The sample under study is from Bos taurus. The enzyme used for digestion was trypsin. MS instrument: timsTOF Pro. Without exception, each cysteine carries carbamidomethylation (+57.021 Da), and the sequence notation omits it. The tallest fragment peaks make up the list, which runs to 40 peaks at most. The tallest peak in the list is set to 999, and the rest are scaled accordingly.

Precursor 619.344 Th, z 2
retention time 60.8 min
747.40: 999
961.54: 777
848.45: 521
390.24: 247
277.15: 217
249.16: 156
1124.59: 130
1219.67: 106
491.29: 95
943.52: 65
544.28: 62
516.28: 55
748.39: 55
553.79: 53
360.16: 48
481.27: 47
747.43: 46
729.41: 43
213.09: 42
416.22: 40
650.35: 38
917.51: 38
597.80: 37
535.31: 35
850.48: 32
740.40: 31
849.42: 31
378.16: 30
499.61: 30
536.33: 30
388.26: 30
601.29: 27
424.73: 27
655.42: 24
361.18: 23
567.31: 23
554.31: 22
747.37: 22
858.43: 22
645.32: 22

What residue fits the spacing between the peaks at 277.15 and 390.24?
Taking the difference yields 113.09, in agreement with leucine or isoleucine (L/I), residue mass 113.08.

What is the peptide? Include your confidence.
IYLTPDFLAGK (0.99)

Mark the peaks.
213.09 int(PD); 249.16 a2; 277.15 b2; 360.16 int(PDF); 388.26 y4; 390.24 b3; 416.22 y8-NH3++; 424.73 y8++; 481.27 y9++; 491.29 b4; 535.31 y5; 553.79 y10-H2O++; 650.35 y6; 747.40 y7; 848.45 y8; 943.52 y9-H2O; 961.54 y9; 1124.59 y10

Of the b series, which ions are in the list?
b2, b3 and b4.

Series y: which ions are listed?
y4, y5, y6, y7, y8, y9 and y10.

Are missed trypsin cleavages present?
No, none.

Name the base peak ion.
That's y7 at m/z 747.40, in other words the last 7 residues (PDFLAGK), charge 1+.